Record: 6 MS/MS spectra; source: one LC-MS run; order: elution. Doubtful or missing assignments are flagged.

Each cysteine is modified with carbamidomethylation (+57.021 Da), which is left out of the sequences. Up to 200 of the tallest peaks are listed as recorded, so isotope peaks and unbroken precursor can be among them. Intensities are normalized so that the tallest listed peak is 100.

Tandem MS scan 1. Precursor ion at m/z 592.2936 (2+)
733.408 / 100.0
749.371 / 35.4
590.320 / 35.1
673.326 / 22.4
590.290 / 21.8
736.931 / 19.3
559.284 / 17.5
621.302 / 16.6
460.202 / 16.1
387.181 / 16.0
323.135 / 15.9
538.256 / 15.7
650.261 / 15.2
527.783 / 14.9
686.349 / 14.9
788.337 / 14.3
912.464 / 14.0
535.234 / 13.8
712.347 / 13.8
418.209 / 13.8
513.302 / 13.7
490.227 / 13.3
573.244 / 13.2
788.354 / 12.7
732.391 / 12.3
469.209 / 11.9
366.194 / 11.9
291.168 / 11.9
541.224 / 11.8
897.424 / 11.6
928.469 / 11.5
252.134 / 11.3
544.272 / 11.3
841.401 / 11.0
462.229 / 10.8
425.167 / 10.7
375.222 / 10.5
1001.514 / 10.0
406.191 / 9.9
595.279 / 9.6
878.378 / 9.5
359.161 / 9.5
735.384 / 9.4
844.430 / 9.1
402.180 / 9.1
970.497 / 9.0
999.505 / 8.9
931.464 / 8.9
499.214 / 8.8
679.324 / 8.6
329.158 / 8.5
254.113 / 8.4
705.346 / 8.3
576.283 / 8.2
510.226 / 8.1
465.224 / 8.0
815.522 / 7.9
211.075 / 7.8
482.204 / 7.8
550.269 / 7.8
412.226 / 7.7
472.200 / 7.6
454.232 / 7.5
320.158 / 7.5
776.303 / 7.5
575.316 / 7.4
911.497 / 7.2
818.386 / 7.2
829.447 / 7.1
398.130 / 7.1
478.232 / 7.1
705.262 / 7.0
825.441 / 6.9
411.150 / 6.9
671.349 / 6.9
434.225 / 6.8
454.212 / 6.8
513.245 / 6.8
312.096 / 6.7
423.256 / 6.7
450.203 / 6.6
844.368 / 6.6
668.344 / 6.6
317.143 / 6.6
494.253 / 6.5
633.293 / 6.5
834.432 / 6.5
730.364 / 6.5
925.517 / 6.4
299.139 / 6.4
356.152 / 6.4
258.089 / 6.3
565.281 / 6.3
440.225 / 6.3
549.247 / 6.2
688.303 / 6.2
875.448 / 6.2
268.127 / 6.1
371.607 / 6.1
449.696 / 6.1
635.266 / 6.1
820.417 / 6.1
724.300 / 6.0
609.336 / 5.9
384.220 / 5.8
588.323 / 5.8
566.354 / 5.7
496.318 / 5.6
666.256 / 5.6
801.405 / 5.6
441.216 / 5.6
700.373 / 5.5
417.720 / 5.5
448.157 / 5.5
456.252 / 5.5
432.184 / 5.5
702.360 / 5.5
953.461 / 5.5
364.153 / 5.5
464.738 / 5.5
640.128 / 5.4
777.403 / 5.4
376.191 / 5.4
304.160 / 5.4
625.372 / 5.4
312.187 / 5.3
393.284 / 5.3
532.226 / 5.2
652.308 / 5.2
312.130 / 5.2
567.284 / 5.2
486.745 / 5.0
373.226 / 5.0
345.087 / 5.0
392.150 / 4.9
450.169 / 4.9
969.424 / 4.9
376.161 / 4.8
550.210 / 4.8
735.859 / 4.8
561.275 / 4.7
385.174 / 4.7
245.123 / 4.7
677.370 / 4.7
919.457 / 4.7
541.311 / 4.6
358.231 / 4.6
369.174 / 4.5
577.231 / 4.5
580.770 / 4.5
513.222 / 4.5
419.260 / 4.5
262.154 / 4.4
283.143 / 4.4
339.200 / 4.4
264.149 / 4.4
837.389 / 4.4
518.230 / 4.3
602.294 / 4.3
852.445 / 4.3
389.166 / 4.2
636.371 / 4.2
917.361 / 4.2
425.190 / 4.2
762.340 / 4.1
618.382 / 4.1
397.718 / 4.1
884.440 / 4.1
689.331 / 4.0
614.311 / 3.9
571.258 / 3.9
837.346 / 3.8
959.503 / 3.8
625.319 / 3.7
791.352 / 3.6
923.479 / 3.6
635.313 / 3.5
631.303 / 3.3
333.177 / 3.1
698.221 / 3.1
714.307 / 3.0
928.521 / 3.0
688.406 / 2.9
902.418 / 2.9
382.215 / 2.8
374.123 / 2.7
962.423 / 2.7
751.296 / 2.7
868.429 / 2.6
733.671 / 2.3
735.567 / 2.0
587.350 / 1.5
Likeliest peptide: SPSSLSSDYIK
Estimated probability: 90%
Backbone bonds with an ion: 6 of 10; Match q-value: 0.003; Residues the ladder does not order: S1-P2, S7-D8, Y9-K11
Assignments: 559.284 -> b6, 912.464 -> y8, 712.347 -> y6, 359.161 -> b4, 999.505 -> y9, 254.113 -> b3-H2O, 454.232 -> b5-H2O, 825.441 -> y7, 423.256 -> y3, 304.160 -> y5-H2O 2+, 625.319 -> y5

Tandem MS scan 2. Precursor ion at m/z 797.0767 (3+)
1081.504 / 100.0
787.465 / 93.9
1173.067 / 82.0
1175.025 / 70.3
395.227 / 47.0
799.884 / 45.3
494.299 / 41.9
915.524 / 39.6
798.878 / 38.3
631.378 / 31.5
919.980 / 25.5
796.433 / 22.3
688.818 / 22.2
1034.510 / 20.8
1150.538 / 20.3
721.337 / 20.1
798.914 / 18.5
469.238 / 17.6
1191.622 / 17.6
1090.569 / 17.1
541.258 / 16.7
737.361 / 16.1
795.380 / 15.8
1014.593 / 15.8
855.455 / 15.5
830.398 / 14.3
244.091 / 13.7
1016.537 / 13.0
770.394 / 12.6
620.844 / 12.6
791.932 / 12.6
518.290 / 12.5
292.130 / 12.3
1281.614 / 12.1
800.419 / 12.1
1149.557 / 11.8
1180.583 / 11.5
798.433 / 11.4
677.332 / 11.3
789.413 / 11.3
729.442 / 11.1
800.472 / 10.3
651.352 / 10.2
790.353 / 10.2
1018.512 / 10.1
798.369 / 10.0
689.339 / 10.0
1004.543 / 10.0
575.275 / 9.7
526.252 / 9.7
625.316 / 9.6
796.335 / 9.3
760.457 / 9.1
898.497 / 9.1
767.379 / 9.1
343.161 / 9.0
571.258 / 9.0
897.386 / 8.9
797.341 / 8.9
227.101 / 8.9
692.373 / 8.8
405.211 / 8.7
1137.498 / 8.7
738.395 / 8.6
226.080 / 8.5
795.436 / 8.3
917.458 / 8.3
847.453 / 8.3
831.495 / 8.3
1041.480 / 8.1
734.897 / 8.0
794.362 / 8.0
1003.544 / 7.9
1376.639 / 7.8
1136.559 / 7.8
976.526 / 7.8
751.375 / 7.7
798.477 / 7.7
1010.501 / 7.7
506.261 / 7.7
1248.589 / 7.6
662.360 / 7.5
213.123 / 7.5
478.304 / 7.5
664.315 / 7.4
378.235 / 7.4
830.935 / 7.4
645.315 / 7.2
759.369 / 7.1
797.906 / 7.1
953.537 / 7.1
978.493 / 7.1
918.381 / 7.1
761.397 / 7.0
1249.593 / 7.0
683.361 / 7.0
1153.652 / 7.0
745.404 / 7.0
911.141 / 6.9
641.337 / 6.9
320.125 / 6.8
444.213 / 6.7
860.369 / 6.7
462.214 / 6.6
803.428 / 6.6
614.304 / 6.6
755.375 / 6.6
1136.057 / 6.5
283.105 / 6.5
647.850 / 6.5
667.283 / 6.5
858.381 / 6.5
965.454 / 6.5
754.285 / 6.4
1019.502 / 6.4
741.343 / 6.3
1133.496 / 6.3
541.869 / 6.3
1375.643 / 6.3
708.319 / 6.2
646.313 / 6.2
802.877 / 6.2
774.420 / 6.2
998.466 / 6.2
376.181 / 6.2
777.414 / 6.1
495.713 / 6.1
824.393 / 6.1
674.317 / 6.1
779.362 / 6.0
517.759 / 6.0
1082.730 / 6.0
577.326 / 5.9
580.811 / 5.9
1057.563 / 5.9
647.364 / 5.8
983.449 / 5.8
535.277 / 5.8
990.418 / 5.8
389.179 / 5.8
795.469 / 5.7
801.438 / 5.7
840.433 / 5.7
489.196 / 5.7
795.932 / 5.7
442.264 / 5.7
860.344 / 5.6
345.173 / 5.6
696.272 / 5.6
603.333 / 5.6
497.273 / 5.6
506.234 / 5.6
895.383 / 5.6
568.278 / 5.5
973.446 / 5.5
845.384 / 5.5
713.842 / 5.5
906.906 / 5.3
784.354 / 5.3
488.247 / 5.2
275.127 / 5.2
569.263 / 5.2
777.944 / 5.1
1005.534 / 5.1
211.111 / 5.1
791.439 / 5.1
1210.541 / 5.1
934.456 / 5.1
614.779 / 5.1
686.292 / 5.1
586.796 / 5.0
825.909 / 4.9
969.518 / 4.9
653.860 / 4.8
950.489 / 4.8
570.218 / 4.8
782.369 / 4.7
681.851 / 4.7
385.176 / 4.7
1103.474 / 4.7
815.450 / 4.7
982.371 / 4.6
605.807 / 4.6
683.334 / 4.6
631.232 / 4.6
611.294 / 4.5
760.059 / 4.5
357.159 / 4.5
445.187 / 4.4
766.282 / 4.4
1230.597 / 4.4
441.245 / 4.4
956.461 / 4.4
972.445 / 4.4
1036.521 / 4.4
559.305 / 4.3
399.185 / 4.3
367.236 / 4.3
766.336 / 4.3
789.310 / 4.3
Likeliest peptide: IGVVAHFYM(ox)DPEVQGVLTAAQK
Estimated probability: 90%
Backbone bonds with an ion: 8 of 21; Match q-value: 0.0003; Residues the ladder does not order: I1-M9, P11-E12, T18-K22
Assignments: 787.465 -> y8, 915.524 -> y9, 631.378 -> y6, 1034.510 -> b9, 1014.593 -> y10, 830.398 -> b15 2+, 620.844 -> y12 2+, 518.290 -> y5, 1149.557 -> b10, 575.275 -> b10 2+, 898.497 -> y9-NH3, 1376.639 -> b12 isotope, 978.493 -> b18-NH3 2+, 1375.643 -> b12, 824.393 -> y15-H2O 2+, 517.759 -> b9 2+

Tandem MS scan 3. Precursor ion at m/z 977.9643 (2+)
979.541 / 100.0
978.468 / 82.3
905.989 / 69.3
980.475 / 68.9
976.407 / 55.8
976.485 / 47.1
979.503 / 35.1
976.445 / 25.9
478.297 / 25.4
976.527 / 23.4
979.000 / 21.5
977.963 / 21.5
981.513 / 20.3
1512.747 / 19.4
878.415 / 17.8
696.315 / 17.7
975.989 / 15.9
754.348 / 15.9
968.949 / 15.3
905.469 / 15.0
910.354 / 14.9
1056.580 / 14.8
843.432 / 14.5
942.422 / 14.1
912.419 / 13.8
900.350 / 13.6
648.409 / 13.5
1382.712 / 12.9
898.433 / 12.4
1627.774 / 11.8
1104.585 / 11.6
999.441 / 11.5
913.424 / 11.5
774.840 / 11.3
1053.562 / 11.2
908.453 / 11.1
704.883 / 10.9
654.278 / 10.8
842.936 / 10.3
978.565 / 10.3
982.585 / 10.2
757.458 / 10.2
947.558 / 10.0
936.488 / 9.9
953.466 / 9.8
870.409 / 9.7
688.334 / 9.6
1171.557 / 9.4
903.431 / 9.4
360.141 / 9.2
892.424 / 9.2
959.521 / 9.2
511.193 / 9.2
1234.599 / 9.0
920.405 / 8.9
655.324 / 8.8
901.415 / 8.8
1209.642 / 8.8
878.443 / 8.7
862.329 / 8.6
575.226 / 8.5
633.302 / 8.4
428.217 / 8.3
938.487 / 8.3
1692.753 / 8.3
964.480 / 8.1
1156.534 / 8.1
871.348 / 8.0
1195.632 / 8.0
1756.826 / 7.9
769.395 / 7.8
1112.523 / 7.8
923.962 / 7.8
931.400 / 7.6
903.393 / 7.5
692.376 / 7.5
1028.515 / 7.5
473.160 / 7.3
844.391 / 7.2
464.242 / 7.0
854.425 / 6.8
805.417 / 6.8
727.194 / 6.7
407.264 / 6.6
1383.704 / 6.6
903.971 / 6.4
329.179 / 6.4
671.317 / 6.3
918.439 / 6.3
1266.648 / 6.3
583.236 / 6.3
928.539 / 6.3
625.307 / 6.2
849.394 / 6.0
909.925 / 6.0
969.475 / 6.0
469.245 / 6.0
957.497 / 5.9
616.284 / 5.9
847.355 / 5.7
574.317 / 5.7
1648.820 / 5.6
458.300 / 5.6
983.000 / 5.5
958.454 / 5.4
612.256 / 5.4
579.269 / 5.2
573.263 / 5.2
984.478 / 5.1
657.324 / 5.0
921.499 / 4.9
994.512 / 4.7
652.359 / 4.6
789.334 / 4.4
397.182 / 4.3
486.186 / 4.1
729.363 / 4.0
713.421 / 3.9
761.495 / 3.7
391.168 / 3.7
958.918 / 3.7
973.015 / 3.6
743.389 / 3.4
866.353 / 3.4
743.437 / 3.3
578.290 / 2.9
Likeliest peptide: AQQDMGETM(ox)GELGLAFIK
Estimated probability: 90%
Backbone bonds with an ion: 9 of 17; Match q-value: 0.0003; Residues the ladder does not order: A1-Q2, M5-E7, T8-M9, G10-E11, G13-L14, F16-K18
Assignments: 478.297 -> y4, 977.963 -> precursor 2+, 1512.747 -> y14, 878.415 -> y16 2+, 968.949 -> precursor-H2O 2+, 648.409 -> y6, 1627.774 -> y15, 947.558 -> y9, 1195.632 -> y11, 407.264 -> y3, 761.495 -> y7

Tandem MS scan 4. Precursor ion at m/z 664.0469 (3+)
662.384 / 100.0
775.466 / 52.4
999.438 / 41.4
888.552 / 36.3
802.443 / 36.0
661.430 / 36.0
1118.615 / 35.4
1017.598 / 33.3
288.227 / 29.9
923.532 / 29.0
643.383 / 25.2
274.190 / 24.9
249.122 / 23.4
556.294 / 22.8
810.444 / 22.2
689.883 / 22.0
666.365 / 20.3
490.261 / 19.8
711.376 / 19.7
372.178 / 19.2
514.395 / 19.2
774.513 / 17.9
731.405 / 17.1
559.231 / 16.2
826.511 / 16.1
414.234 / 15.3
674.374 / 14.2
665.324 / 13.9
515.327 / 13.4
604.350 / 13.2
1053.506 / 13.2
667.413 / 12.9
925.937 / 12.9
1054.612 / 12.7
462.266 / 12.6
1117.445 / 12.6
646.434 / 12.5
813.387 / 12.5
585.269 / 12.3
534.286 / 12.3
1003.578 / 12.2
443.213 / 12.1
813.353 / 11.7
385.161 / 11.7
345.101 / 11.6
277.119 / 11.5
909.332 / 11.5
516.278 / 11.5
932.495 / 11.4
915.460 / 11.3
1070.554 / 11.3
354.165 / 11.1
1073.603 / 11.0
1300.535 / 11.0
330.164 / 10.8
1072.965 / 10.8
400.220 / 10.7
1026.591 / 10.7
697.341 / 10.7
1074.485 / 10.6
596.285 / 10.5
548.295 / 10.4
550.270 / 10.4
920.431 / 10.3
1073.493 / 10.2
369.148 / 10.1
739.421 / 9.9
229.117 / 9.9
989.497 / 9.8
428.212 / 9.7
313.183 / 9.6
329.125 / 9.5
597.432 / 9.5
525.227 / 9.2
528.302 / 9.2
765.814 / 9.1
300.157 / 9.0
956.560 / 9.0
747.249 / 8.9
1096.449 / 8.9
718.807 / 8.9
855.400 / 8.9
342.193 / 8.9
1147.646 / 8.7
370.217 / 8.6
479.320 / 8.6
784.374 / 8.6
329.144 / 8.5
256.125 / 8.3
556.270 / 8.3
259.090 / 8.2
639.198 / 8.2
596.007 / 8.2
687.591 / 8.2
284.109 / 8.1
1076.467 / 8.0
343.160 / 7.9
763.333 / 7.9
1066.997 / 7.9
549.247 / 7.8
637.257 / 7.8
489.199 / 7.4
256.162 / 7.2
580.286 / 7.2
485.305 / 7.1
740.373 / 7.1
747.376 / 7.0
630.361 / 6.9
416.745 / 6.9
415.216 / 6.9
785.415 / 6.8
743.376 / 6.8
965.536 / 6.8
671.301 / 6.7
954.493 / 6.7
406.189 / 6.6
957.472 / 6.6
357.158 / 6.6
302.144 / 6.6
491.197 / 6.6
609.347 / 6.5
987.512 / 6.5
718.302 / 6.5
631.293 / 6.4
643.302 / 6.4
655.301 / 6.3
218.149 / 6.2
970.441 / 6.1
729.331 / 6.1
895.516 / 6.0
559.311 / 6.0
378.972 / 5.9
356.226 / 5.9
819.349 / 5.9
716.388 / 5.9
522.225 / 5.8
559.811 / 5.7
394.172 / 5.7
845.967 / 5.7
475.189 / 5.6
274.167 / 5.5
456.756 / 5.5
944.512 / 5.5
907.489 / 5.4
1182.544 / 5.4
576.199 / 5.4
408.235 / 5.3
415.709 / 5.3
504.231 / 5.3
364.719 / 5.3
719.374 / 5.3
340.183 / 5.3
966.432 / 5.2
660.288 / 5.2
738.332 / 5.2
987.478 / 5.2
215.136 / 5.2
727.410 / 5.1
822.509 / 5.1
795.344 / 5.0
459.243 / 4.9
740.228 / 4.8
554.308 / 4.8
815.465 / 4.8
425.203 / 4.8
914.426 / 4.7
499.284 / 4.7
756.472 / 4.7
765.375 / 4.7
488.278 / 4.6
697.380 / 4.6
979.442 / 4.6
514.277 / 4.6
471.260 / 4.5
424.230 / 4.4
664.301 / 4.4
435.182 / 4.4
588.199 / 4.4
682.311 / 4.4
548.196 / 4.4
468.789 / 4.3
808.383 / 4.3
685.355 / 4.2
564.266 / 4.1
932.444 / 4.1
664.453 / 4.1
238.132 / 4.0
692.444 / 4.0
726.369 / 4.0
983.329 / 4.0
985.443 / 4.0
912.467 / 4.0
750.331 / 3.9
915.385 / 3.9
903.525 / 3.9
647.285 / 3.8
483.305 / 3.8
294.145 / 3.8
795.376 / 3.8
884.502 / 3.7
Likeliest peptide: LSVNVVDNLLLVHQIDAK
Estimated probability: 90%
Backbone bonds with an ion: 9 of 17; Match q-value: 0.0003; Residues the ladder does not order: L1-S2, D7-L10, H13-D16, A17-K18
Assignments: 923.532 -> y8, 810.444 -> y7, 689.883 -> y12 2+, 711.376 -> y6, 414.234 -> b4, 462.266 -> y8 2+, 739.421 -> y13 2+, 218.149 -> y2, 895.516 -> y16 2+, 845.967 -> y15 2+

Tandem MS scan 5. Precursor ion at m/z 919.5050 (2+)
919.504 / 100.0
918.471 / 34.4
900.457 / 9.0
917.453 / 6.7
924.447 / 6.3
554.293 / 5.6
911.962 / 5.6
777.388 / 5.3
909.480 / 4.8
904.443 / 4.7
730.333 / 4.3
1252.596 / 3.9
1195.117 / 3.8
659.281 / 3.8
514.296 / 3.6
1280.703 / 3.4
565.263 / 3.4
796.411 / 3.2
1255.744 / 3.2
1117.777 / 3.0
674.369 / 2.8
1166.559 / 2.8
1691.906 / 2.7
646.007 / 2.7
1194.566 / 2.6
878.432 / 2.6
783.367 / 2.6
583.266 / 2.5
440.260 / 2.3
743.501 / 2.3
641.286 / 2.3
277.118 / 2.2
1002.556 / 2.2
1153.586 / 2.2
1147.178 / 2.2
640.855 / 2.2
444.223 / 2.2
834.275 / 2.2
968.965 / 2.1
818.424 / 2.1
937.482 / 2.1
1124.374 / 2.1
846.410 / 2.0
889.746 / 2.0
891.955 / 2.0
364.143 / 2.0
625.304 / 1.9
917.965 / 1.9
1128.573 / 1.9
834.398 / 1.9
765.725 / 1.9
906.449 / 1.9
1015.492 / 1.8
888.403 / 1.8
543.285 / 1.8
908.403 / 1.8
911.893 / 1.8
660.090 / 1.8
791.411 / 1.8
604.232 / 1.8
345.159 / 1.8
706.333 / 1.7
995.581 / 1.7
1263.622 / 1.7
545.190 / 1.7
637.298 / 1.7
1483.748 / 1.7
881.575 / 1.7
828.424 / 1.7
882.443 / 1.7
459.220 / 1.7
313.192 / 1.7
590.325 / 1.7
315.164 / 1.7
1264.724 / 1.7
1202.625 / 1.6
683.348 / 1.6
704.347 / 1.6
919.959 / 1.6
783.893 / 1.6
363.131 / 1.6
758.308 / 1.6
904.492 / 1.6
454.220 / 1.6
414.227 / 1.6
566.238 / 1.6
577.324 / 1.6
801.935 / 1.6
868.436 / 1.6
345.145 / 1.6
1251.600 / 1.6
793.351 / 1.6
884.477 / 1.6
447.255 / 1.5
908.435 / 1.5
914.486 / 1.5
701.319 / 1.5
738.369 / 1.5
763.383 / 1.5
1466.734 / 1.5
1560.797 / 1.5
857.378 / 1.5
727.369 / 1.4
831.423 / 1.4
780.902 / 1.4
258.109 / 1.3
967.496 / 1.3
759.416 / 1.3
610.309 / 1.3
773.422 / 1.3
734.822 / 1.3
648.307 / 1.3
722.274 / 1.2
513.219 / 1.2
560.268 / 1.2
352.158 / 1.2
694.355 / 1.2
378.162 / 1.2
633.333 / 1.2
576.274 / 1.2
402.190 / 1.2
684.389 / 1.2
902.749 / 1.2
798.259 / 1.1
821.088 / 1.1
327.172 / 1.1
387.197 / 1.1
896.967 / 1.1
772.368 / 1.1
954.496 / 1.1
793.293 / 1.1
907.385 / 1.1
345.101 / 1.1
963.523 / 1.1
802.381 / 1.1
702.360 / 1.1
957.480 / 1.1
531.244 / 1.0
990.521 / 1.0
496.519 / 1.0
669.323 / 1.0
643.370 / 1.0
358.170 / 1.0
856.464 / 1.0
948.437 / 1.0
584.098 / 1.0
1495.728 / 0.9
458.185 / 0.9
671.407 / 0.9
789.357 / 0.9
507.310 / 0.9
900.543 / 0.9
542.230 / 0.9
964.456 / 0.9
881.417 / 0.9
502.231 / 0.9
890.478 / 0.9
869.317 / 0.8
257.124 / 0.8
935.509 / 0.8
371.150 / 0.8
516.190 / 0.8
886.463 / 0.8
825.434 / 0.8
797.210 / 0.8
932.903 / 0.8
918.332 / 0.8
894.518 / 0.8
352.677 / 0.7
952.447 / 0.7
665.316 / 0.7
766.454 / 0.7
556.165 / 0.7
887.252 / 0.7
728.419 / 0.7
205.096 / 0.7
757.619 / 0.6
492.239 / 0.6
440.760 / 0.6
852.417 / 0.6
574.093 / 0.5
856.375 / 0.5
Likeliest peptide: (pyro)-QLQTEFLDHGVLTLLK
Estimated probability: 90%
Backbone bonds with an ion: 7 of 15; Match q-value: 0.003; Residues the ladder does not order: Q1-T4, D8-H9, G10-V11, L12-L15
Assignments: 919.504 -> precursor 2+, 730.333 -> b6, 565.263 -> b5-H2O, 1255.744 -> y11, 1691.906 -> b15, 583.266 -> b5, 743.501 -> y7, 995.581 -> y9, 454.220 -> b4, 566.238 -> b5-NH3, 1251.600 -> b11, 1560.797 -> b14-H2O, 780.902 -> b14-H2O 2+, 684.389 -> y12-NH3 2+

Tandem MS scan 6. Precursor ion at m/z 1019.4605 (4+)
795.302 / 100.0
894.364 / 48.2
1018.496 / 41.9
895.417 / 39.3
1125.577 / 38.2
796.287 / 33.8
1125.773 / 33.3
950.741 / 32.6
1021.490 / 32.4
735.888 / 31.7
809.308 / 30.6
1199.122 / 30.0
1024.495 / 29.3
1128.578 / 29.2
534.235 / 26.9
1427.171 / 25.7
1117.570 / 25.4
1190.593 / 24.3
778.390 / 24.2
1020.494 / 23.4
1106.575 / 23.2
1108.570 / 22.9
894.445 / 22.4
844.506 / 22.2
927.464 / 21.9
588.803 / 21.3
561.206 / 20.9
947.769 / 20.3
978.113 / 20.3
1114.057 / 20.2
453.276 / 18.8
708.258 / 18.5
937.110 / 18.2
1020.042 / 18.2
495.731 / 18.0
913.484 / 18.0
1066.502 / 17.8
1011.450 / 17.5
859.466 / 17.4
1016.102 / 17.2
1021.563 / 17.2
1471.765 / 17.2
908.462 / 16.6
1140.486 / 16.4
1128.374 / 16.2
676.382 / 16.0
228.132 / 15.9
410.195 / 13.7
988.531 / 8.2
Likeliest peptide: EIPIPDQM(ox)DIYHLSHEIEATDMSSLEAVVSCDEER
Estimated probability: 45%
Lower-ranked matches: EIPIPDQMDIYHLSHEIEATDM(ox)SSLEAVVSCDEER (15%)
The peaks do not settle the modification site.
Assignments (best match): 795.302 -> y6, 894.364 -> y7, 1024.495 -> b17 2+, 453.276 -> b4, 708.258 -> y5

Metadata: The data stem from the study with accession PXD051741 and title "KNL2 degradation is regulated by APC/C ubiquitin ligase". Sample organism: Arabidopsis thaliana. The study asks how the kinetochore protein KNL2 is degraded in Arabidopsis and tests the role of the APC/C ubiquitin ligase. Tagged KNL2 was affinity-purified from Arabidopsis suspension cells, and the co-purified proteins were identified by gel-based LC-MS/MS to find interaction partners, including ubiquitin-pathway proteins. Sample details: extract: IgG bead affinity purification, in-gel tryptic digest. Proteolytic enzyme: trypsin. MS/MS acquired on maXis.